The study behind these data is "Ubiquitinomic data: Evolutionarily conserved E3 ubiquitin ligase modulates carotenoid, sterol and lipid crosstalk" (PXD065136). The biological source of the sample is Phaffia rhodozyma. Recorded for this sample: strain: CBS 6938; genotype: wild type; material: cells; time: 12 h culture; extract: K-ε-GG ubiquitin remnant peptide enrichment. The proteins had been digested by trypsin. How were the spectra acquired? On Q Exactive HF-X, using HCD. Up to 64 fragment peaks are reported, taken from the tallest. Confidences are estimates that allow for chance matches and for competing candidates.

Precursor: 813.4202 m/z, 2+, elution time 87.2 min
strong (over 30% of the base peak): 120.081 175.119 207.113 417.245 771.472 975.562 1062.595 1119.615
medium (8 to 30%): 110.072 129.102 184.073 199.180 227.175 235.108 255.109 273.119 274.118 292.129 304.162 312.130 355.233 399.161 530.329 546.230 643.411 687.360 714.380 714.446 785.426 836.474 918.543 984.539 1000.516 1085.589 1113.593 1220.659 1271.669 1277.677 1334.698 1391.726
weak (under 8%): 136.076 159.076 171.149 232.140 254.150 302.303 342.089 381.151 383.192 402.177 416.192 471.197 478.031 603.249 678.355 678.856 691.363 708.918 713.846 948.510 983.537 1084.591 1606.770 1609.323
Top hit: SFGGGTGSGFGALLLER 0.99
Modified residues: none
Formula: C72H112N20O23
Calculated monoisotopic mass: 1624.8209 Da
Mass error: +3.0 ppm
Intensity explained: 68%
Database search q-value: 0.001
From protein: Tubulin alpha chain (A0A0F7SGL7)
Residues: 139-155
Protein's organism: Phaffia rhodozyma
Observed mass: 1624.826 Da
Cleavage: one end was not made by the enzyme
Fragment ions: 120.081 (Imm-F) | 159.076 (internal GT) | 175.119 (y1) | 199.180 (internal LL-CO) | 207.113 (a2) | 227.175 (internal LL) | 235.108 (b2) | 273.119 (internal GGGT) | 274.118 (b3-H2O) | 292.129 (b3) | 304.162 (y2) | 355.233 (internal GALL) | 417.245 (y3) | 530.329 (y4) | 546.230 (b7-H2O) | 643.411 (y5) | 687.360 (y15-H2O²⁺) | 714.446 (y6) | 771.472 (y7) | 918.543 (y8) | 975.562 (y9) | 1062.595 (y10) | 1119.615 (y11) | 1220.659 (y12) | 1277.677 (y13) | 1334.698 (y14) | 1391.726 (y15)